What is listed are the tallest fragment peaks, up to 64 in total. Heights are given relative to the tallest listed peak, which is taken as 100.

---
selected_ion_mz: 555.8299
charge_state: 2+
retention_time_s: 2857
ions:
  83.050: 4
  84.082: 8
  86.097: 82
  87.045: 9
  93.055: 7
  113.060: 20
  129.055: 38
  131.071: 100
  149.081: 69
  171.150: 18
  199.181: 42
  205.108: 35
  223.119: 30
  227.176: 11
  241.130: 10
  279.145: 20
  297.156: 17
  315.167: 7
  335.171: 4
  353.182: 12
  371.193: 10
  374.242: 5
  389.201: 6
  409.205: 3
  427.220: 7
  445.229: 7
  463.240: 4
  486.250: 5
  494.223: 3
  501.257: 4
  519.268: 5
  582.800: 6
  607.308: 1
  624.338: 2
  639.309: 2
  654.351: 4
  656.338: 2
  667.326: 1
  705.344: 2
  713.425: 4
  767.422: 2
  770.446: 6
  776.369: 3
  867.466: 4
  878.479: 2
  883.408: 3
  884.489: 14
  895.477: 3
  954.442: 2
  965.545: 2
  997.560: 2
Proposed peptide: IINGPEILNK, probability 0.99
Modifications: none; Source protein: Vesicle-fusing ATPase (PF3D7_0303000, O77313); Protein positions: 318-327; Protein's organism: Plasmodium falciparum; Measured neutral mass: 1109.645 Da
Fragment assignments:
84.08: K-NH3 immonium
86.10: L/I immonium
199.18: a2+
227.18: b2+
374.24: y3+
607.31: b6-NH3+
624.34: b6+
713.43: y6+
770.45: y7+
867.47: y8-NH3+
884.49: y8+

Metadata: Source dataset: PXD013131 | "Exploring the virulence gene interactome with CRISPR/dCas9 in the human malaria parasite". The sample was sourced from Plasmodium falciparum 3D7. Sample conditions: strain: 3D7. Peptides were produced with trypsin as the protease. How were the spectra acquired? On Q Exactive HF-X, using HCD.